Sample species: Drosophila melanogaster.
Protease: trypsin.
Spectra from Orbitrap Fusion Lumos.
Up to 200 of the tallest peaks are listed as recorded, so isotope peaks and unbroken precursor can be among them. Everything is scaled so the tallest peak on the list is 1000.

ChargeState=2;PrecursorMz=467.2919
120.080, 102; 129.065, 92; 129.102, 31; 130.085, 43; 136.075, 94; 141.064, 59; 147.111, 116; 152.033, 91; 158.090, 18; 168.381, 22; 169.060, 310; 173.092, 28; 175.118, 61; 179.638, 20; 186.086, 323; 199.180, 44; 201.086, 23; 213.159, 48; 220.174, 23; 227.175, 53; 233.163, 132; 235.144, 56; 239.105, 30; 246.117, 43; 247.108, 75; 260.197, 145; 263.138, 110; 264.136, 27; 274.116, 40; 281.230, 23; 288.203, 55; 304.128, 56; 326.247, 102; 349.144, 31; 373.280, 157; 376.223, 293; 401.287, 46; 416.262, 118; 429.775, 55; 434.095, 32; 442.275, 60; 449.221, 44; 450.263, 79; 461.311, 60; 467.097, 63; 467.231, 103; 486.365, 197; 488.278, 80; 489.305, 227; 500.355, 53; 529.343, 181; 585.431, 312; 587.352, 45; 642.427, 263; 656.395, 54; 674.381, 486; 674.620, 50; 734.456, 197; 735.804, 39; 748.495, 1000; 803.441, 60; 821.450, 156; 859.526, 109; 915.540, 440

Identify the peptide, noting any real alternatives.
  GQYVLLIK, probability 99%

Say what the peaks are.
- y1, 147.111
- y2, 260.197
- y3, 373.280
- y4, 486.365
- y5, 585.431
- y6, 748.495
- b2, 186.086
- b3, 349.144
- b6, 674.381
- y1-H2O, 129.102
- y1-NH3, 130.085
- y7-NH3, 859.526
- b2-NH3, 169.060
- a2, 158.090
- int(LL-CO), 199.180
- int(VL), 213.159
- int(LL), 227.175
- int(YV-CO), 235.144
- int(YV), 263.138
- int(YVL), 376.223
- int(YVLL), 489.305
- immonium Y, 136.075

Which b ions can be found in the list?
b2, b3 and b6.

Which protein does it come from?
Filamin-A (cher, Q9VEN1), residues 2188 to 2195; number of other genes with the same peptide: 2.